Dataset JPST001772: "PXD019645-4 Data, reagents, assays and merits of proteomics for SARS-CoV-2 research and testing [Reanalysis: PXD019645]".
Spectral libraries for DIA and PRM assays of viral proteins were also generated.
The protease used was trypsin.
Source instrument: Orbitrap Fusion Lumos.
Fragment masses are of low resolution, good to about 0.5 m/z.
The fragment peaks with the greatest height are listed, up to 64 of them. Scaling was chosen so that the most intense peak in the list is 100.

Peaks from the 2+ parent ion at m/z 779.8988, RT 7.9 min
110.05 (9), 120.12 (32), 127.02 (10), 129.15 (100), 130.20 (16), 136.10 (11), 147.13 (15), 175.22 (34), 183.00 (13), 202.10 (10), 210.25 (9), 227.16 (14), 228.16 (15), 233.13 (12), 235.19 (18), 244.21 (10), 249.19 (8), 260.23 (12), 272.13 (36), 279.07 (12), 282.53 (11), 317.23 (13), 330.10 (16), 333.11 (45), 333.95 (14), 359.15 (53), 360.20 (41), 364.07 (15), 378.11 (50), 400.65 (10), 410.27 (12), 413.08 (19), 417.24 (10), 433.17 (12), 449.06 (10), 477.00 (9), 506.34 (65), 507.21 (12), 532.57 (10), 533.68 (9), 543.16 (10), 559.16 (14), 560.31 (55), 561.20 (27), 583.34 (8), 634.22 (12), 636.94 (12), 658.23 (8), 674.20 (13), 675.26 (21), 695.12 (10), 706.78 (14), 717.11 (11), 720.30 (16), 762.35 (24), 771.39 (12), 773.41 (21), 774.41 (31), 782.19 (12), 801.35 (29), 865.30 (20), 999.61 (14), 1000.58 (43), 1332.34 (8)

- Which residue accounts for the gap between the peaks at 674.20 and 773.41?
  Gap: 99.21 | Match: valine (V) | Residue mass: 99.07

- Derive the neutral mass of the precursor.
  The calculation (m/z − 1.00728) × 2 returns 1557.783 Da.

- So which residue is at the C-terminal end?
  Arginine, i.e. R.

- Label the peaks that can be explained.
  y1 +R	175.22
y3 +AL	359.15
y6 +TVD	674.20
y7 +V	773.41
y9 +PE	999.61
b2 +KV	228.16
b5 +C[+57.0215]GD	560.31
b2-H2O	210.25
b5-NH3	543.16
a4	417.24
b5 M+1	561.20

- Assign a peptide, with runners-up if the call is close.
  KVC[+57.0215]GDPEVTVDALR
Reliability: 0.99
Alternatives: none in contention

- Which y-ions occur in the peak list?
  y1, y3, y6, y7 and y9.